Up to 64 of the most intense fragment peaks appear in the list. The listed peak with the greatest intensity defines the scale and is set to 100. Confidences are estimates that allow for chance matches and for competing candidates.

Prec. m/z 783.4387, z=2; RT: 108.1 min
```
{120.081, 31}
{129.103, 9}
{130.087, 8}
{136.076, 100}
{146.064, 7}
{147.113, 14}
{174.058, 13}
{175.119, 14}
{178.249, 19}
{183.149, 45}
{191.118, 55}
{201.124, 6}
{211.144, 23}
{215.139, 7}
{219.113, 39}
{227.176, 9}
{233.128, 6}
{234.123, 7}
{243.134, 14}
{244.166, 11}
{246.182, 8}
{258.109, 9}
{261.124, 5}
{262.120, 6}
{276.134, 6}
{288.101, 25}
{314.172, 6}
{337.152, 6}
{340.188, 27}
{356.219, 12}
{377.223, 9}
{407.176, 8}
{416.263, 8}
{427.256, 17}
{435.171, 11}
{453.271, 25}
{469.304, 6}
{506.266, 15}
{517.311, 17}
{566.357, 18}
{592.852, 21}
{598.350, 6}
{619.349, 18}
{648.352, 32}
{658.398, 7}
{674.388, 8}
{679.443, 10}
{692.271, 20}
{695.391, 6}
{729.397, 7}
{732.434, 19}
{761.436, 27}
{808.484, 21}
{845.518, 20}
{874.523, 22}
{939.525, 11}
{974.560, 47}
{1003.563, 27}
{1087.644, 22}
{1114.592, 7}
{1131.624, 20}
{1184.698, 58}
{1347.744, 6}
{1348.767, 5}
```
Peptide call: AFYPIELLLEMVK
Match confidence: 0.99
Modifications: none
Formula: C76H120N14O19S
Calculated monoisotopic mass: 1564.8575 Da
Mass error: +3.4 ppm
Matched intensity: 63%
Backbone bonds with an ion: 11 of 12
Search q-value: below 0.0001
Species: Moorella thermoacetica
Observed mass: 1564.863 Da
Residues the ladder does not order: A1-F2
Ion assignments: 120.081: imm. F, 129.103: y1-H2O, 130.087: y1-NH3, 136.076: imm. Y, 147.113: y1, 183.149: int(PI-CO), 191.118: a2, 211.144: int(PI), 215.139: int(IE-CO), 219.113: b2, 227.176: int(LL), 233.128: int(YP-CO), 243.134: int(IE), 246.182: y2, 261.124: int(YP), 340.188: int(PIE), 356.219: int(IEL), 377.223: y3, 453.271: int(PIEL), 469.304: int(IELL), 506.266: y4, 566.357: int(PIELL), 592.852: y10^2+, 619.349: y5, 674.388: y11^2+, 679.443: int(PIELLL), 732.434: y6, 845.518: y7, 974.560: y8, 1087.644: y9, 1184.698: y10

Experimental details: Source species: Moorella thermoacetica ATCC 39073. The sample: strain: ATCC 39073. Peptides were produced with trypsin as the protease. MS/MS on Orbitrap Fusion Lumos, fragmentation by HCD.